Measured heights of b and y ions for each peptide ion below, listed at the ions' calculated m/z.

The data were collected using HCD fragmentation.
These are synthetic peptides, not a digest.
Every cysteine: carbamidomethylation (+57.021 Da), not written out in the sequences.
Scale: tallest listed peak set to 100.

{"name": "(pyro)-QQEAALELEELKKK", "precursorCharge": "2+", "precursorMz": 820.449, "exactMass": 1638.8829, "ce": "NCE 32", "mz": [147.1128, 240.0979, 275.2078, 369.1405, 403.3027, 440.1776, 508.8029, 511.2147, 516.3868, 565.3450, 600.8635, 624.2988, 636.3821, 645.4294, 700.9034, 753.3414, 774.4720, 866.4254, 887.5560, 995.4680, 1016.5986, 1129.6827, 1200.7198, 1271.7570, 1400.7996, 1493.7845], "intensity": [10, 54, 16, 72, 13, 100, 2, 65, 12, 7, 9, 15, 10, 11, 5, 8, 14, 3, 27, 1, 39, 35, 21, 8, 2, 2], "label": ["y1", "b2", "y2", "b3", "y3", "b4", "y8²⁺", "b5", "y4", "y9²⁺", "y10²⁺", "b6", "y11²⁺", "y5", "y12²⁺", "b7", "y6", "b8", "y7", "b9", "y8", "y9", "y10", "y11", "y12", "b13"]}

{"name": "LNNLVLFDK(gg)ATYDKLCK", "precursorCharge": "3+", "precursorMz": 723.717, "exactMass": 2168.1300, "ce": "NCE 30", "mz": [147.1128, 228.1343, 307.1435, 342.1772, 420.2275, 455.2613, 548.3225, 554.3297, 620.8214, 663.3494, 678.3348, 751.8690, 808.4111, 826.4128, 857.9453, 914.4873, 927.4604, 971.5088, 998.4976, 1028.5303, 1240.6354, 1355.6624, 1502.7308, 1615.8148], "intensity": [12, 64, 23, 57, 11, 14, 12, 4, 15, 10, 19, 58, 100, 13, 79, 28, 30, 43, 29, 17, 9, 9, 12, 6], "label": ["y1", "b2", "y2", "b3", "y3", "b4", "y4", "b5", "y9²⁺", "y5", "y10²⁺", "y11²⁺", "y12²⁺", "y6", "y13²⁺", "y14²⁺", "y7", "y15²⁺", "y8", "y16²⁺", "y9", "y10", "y11", "y12"]}

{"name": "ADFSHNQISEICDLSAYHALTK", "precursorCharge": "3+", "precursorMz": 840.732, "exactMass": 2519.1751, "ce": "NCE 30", "mz": [147.1128, 187.0713, 248.1605, 361.2445, 366.7056, 400.6697, 432.2816, 445.7402, 457.2118, 502.2822, 558.2307, 565.2491, 569.3406, 639.8110, 672.2736, 696.3530, 732.4039, 759.3199, 800.3322, 803.4410, 890.4730, 913.4163, 1000.4483, 1003.5571, 1118.5841, 1129.4908, 1242.5750, 1278.6147], "intensity": [29, 9, 29, 6, 5, 9, 28, 10, 6, 8, 6, 7, 45, 9, 18, 6, 40, 8, 67, 39, 100, 63, 23, 29, 48, 84, 27, 62], "label": ["y1", "b2", "y2", "y3", "y6²⁺", "b7²⁺", "y4", "y8²⁺", "b8²⁺", "y9²⁺", "b5", "b10²⁺", "y5", "y11²⁺", "b6", "y12²⁺", "y6", "b13²⁺", "b7", "y7", "y8", "b8", "b9", "y9", "y10", "b10", "b11", "y11"]}

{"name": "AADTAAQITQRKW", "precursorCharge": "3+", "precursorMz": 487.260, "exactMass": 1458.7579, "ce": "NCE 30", "mz": [143.0815, 205.0972, 258.1085, 333.1921, 359.1561, 359.7034, 416.2454, 430.1932, 480.2747, 489.2932, 515.7933, 551.3118, 601.8356, 617.3518, 659.3491, 694.8677, 718.3995, 831.4835, 959.5421, 1030.5792, 1101.6163], "intensity": [39, 3, 11, 3, 15, 2, 3, 3, 9, 5, 28, 32, 39, 8, 100, 33, 32, 23, 14, 10, 2], "label": ["b2", "y1", "b3", "y2", "b4", "y5²⁺", "y6²⁺", "b5", "y7²⁺", "y3", "y8²⁺", "y9²⁺", "y10²⁺", "y4", "y11²⁺", "y12²⁺", "y5", "y6", "y7", "y8", "y9"]}

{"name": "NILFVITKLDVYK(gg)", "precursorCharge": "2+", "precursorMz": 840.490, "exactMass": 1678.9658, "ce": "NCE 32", "mz": [228.1343, 261.1557, 341.2183, 424.2191, 488.2867, 523.2875, 587.3552, 783.4687, 879.4935, 980.5411, 1093.6252, 1192.6936, 1339.7620, 1452.8461], "intensity": [100, 98, 85, 55, 32, 13, 20, 12, 28, 44, 65, 60, 44, 33], "label": ["b2", "y1", "b3", "y2", "b4", "y3", "b5", "y12²⁺", "y6", "y7", "y8", "y9", "y10", "y11"]}

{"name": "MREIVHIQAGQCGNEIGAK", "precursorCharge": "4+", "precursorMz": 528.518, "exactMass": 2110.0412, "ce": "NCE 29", "mz": [147.1128, 218.1499, 275.1714, 316.1741, 336.5200, 379.2062, 383.7051, 388.2554, 421.8924, 424.7002, 440.2471, 475.2360, 504.2764, 517.2980, 530.2755, 539.7949, 568.3057, 575.2716, 629.3439, 631.3409, 632.3350, 688.3624, 712.3503, 740.8610, 741.8596, 766.4028, 797.8825, 848.3931, 862.4038, 879.4869, 1007.5455], "intensity": [12, 6, 45, 2, 4, 4, 18, 28, 6, 9, 8, 7, 48, 26, 3, 46, 88, 10, 9, 31, 100, 50, 9, 11, 3, 12, 7, 23, 7, 10, 1], "label": ["y1", "y2", "y3", "y6²⁺", "b8³⁺", "b10³⁺", "b6²⁺", "y4", "b11³⁺", "y8²⁺", "b7²⁺", "b12³⁺", "b8²⁺", "y5", "b4", "b9²⁺", "b10²⁺", "b15³⁺", "b5", "y6", "b11²⁺", "y7", "b12²⁺", "b13²⁺", "y14²⁺", "b6", "b14²⁺", "y8", "b15²⁺", "b7", "b8"]}